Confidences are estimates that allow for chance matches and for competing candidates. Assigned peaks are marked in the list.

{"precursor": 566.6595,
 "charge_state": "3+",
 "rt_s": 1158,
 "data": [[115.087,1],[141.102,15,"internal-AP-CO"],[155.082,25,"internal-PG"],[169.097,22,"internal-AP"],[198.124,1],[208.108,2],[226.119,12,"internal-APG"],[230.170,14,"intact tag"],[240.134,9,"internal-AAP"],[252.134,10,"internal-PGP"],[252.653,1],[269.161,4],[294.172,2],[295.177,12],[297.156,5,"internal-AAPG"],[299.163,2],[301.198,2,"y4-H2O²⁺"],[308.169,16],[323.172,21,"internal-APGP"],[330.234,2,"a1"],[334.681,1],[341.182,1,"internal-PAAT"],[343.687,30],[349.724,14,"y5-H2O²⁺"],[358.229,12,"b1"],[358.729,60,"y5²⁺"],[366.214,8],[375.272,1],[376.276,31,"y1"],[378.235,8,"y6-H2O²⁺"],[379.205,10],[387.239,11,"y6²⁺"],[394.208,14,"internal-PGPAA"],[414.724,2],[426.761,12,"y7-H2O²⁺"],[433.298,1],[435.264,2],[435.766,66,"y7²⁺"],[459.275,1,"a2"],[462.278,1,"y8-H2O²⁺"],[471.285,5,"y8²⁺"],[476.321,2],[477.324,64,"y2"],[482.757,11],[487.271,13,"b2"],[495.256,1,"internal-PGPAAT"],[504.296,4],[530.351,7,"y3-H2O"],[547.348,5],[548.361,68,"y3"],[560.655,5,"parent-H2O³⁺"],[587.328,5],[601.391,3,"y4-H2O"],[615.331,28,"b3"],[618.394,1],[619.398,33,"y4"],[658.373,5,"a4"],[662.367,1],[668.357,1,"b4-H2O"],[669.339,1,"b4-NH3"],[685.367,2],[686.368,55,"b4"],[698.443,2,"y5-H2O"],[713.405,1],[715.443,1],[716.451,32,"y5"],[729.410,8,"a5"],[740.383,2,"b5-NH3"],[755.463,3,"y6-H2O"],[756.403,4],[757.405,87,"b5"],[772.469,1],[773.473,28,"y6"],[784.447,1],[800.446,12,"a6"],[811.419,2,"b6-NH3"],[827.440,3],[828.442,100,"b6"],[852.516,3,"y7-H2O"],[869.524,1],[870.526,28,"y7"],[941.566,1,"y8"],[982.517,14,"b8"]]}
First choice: (+229.16)-QEQAAAPGPAATK(+229.16) (0.99)
PTMs: a TMT 6/10/11-plex tag on the N-terminus and a TMT 6/10/11-plex tag on K13
Formula: C68[13C]8H126N18[15N]2O23
Monoisotopic mass: 1696.9514 Da
Mass error: +3.1 ppm
Matched intensity: 87%
Protein match: Cell cycle exit and neuronal differentiation protein 1 (Cend1, Q9JKC6)
Taxon: Mus musculus
Neutral mass: 1696.957 Da

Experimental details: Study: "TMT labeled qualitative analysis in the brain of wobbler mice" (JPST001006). This one is from Mus musculus. Sample conditions: material: brain; tmt mix: wobbler and wild type; fraction: 5. The peptides come from proteins digested with trypsin. Which instrument? Q Exactive.